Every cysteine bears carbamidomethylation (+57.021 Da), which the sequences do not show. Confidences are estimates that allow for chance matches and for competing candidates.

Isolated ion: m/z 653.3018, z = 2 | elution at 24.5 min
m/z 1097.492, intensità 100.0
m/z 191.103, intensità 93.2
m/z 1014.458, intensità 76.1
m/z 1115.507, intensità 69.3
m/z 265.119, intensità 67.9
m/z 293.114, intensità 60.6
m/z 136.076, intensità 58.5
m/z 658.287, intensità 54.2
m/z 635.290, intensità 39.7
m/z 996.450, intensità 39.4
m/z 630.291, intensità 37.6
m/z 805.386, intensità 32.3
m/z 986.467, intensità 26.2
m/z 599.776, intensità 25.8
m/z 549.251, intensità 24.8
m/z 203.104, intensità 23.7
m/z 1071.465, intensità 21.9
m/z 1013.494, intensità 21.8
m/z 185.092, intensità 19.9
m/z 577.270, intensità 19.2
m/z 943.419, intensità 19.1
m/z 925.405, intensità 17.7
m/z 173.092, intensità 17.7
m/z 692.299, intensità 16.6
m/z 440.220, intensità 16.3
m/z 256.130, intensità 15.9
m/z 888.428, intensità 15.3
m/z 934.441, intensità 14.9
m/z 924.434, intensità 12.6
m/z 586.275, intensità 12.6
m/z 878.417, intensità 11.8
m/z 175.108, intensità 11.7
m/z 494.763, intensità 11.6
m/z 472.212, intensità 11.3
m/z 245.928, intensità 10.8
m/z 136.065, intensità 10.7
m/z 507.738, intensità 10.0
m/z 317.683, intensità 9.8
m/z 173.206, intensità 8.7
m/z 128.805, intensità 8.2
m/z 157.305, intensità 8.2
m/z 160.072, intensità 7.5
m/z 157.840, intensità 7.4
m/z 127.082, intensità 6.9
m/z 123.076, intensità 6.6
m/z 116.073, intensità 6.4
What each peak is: y2 (191.103), y10 (1013.494), b2 (293.114), b5 (658.287), b8 (943.419), b8++ (472.212), b9 (1014.458), b9++ (507.738), b10 (1115.507), y2-H2O (173.092), b8-H2O (925.405), b9-H2O (996.450), b10-H2O (1097.492), b10-H2O++ (549.251), b11-H2O++ (599.776), a2 (265.119), a5 (630.291), a9 (986.467), internal TT-CO (175.108), internal TT-H2O (185.092), internal TT (203.104), immonium Y (136.076)
Rank 1: YEIDHPTSATTA
Reliability: 0.80

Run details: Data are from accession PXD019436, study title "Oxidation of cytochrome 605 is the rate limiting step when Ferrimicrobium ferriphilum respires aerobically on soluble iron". Sampled organism(s): Ferrimicrobium acidiphilum DSM 19497. Cells lysed in 1% SDS with sonication, reduced with TCEP, alkylated with iodoacetamide, chloroform-methanol precipitated, trypsin digested, SepPak cleaned, basic reverse phase fractionated into 12 fractions; nano C18 LC on Orbitrap Fusion, DDA HCD. Conditions of this sample: strain: DSM 19497; material: cells. Proteins were cut into peptides with trypsin. Acquisition details: instrument Orbitrap Fusion, fragmentation HCD.